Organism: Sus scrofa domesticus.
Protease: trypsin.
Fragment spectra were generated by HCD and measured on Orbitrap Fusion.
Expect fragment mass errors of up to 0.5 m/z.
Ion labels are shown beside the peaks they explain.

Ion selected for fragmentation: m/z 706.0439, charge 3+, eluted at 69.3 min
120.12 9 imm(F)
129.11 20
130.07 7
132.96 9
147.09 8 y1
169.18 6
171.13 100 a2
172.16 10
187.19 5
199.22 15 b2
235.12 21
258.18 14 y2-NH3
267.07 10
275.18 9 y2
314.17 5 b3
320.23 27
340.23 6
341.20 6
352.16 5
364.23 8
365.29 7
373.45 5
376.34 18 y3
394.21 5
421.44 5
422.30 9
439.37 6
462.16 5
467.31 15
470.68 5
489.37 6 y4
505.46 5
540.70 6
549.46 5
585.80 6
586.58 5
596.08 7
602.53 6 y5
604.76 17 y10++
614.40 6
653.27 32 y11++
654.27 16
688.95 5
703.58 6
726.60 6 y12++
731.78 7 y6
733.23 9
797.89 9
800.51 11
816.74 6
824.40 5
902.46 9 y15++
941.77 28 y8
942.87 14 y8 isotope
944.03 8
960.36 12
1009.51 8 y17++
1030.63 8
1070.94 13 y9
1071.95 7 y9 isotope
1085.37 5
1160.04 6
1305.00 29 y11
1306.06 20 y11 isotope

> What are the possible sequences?
VVDGFFFPHEPIELLTQK, 0.99